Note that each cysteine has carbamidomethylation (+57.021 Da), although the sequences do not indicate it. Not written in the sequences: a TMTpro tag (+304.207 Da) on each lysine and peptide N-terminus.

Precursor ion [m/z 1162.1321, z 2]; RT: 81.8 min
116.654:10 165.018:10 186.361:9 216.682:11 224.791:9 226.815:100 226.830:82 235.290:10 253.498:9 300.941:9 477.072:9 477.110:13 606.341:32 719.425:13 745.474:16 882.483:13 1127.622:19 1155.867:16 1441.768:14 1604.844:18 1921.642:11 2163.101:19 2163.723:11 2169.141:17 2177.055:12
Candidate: TAELYSNLGIVQLAQNER
Conf.: possible
Neutral mass: 2322.250 Da
Ions assigned:
116.654 10 ?
165.018 10 ?
186.361 9 ?
216.682 11 ?
224.791 9 ?
226.815 100 ?
226.830 82 ?
235.290 10 ?
253.498 9 ?
300.941 9 ?
477.072 9 ?
477.110 13 ?
606.341 32 b3
719.425 13 b4
745.474 16 ?
882.483 13 b5
1127.622 19 y10
1155.867 16 ?
1441.768 14 y13
1604.844 18 y14
1921.642 11 ?
2163.101 19 ?
2163.723 11 ?
2169.141 17 ?
2177.055 12 ?

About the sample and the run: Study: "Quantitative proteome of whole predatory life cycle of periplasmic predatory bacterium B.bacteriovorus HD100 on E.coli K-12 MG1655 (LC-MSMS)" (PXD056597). The sample was taken from Bdellovibrio bacteriovorus HD100. The sample: strain: HD100 and K-12 MG1655; material: cell pellet; genotype: wild type; medium: Ca/HEPES buffer. Proteins were proteolysed with trypsin. The instrument was Orbitrap Fusion Lumos.